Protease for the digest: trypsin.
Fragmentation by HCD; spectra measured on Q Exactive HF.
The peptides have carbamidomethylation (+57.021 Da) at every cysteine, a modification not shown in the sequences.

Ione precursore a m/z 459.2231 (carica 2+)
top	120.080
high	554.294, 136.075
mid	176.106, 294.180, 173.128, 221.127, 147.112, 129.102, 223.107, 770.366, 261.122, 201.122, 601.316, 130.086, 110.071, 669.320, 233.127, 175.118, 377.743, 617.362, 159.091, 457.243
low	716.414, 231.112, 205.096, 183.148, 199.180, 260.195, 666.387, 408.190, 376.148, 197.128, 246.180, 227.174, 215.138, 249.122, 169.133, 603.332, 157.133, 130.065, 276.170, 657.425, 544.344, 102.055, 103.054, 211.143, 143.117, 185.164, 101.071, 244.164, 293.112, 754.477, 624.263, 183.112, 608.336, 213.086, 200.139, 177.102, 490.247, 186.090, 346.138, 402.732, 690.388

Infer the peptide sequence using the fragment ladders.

A precursor at m/z 459.2231 with charge 2+ means a neutral mass of 916.432 Da.

The y series is read from the C-terminus and starts from water plus a proton (19.018):
y1 147.112: +128.094 = K
y2 294.180: +147.068 = F
y3 457.243: +163.063 = Y
y4 554.294: +97.051 = P
y5 669.320: +115.026 = D
y6 770.366: +101.046 = T
Subtract the last y ion from the whole peptide (MH+): 147.07 = F

Reading from the N-terminal end, the b series starts at a proton (1.007):
b2 249.122: +248.115 = a gap, perhaps F + T
b? 624.263: +375.141 = a stretch that the mass alone does not identify
From the end of the b ladder to the whole peptide (MH+, less water): 275.17 = a gap, perhaps F + K

The peptide matched here is FTDPYFK; its mass is calculated as 916.433 Da.

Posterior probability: 99%
Fragment assignments: 120.08 Imm-F, 129.10 y1-H2O, 130.09 y1-NH3, 136.08 Imm-Y, 147.11 y1, 213.09 int DP, 221.13 a2, 231.11 b2-H2O, 233.13 int PY-CO, 249.12 b2, 261.12 int PY, 276.17 y2-H2O, 294.18 y2, 346.14 b3-H2O, 376.15 int DPY, 408.19 int PYF, 457.24 y3, 554.29 y4, 624.26 b5, 669.32 y5, 770.37 y6